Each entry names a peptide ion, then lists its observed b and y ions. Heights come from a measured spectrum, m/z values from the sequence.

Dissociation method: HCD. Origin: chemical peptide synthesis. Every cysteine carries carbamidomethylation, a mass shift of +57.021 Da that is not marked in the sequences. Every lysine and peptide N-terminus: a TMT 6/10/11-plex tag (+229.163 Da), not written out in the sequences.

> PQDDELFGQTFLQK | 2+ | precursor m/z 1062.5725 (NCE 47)
327.223 = 4% (b1)
376.276 = 64% (y1)
455.282 = 32% (b2)
504.334 = 31% (y2)
570.308 = 63% (b3)
617.418 = 14% (y3)
685.335 = 100% (b4)
764.487 = 5% (y4)
814.378 = 72% (b5)
865.534 = 3% (y5)
899.465 = 21% (y13++)
927.462 = 32% (b6)
1050.615 = 1% (y7)
1074.531 = 9% (b7)
1131.552 = 7% (b8)
1259.611 = 3% (b9)

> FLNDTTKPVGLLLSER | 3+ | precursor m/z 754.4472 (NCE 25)
175.119 = 31% (y1)
377.239 = 6% (b1)
639.877 = 62% (b7++)
670.927 = 6% (y10++)
719.393 = 62% (b4)
737.937 = 12% (b9++)
771.974 = 100% (y12++)
822.990 = 6% (b11++)
879.532 = 6% (b12++)
886.536 = 6% (y8)
936.074 = 6% (b13++)
943.051 = 6% (y15++)
983.588 = 19% (y9)
1044.111 = 19% (b15++)

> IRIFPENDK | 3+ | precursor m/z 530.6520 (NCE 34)
250.181 = 30% (b2++)
303.176 = 5% (y3++)
306.723 = 14% (b3++)
343.254 = 6% (b1)
376.276 = 89% (y1)
380.258 = 35% (b4++)
416.224 = 75% (y5++)
428.784 = 15% (b5++)
489.758 = 8% (y6++)
491.303 = 38% (y2)
493.305 = 78% (b6++)
499.355 = 4% (b2)
550.327 = 24% (b7++)
605.346 = 84% (y3)
607.840 = 100% (b8++)
624.351 = 9% (y8++)
734.388 = 26% (y4)
759.508 = 10% (b4)
831.441 = 43% (y5)
978.509 = 5% (y6)

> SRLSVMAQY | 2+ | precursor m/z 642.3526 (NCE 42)
182.081 = 54% (y1)
310.140 = 5% (y2)
317.202 = 7% (b1)
337.213 = 49% (b4++)
386.748 = 37% (b5++)
452.268 = 100% (b6++)
473.303 = 21% (b2)
487.786 = 46% (b7++)
551.816 = 25% (b8++)
586.387 = 5% (b3)
673.419 = 33% (b4)
772.488 = 68% (b5)
903.528 = 89% (b6)
967.503 = 5% (y8)
974.565 = 40% (b7)
1102.624 = 5% (b8)

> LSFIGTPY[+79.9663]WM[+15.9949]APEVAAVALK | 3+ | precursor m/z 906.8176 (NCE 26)
376.276 = 70% (y1)
489.360 = 70% (y2)
560.397 = 100% (y3)
563.855 = 37% (y9++)
659.465 = 62% (y4)
690.439 = 23% (b4)
730.502 = 52% (y5)
801.540 = 55% (y6)
848.508 = 76% (b6)
1126.703 = 51% (y9)
1188.590 = 18% (b8)
1197.740 = 18% (y10)
1374.670 = 11% (b9)
1521.705 = 15% (b10)
1592.742 = 61% (b11)